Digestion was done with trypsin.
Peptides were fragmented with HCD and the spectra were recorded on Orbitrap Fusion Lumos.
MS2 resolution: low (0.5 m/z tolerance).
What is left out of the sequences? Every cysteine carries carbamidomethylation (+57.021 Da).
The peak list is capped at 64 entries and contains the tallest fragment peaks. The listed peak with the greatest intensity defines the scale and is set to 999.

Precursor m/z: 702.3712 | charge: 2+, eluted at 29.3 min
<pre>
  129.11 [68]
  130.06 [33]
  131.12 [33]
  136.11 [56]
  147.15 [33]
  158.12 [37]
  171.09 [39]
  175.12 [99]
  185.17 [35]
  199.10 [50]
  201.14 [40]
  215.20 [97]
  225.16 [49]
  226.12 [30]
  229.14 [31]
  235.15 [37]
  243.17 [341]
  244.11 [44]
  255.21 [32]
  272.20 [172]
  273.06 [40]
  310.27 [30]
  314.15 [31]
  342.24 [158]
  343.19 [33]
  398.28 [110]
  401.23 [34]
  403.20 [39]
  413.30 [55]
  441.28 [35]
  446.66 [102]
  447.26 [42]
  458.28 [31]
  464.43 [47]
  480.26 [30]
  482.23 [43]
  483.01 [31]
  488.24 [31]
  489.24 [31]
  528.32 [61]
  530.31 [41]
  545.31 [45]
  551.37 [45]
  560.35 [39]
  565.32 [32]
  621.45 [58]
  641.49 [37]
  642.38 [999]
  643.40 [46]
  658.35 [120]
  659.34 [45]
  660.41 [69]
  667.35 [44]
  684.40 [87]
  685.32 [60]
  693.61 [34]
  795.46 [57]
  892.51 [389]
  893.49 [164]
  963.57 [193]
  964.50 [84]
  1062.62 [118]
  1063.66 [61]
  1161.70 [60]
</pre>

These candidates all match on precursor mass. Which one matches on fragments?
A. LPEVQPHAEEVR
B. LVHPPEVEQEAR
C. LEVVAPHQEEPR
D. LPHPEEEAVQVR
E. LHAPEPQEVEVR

The answer is C, LEVVAPHQEEPR. Matched b and y ion counts: 5 for A, 2 for B, 16 for C, 4 for D and 3 for E.

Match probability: 99%
Fragment matches:
  158.12 y1-NH3
  175.12 y1
  215.20 a2
  225.16 b2-H2O
  243.17 b2
  255.21 y2-NH3
  272.20 y2
  342.24 b3
  398.28 y6++
  401.23 y3
  413.30 a4
  441.28 b4
  446.66 y7++
  530.31 y4
  658.35 y5
  659.34 y5 isotope
  795.46 y6
  892.51 y7
  893.49 y7 isotope
  963.57 y8
  964.50 y8 isotope
  1062.62 y9
  1063.66 y9 isotope
  1161.70 y10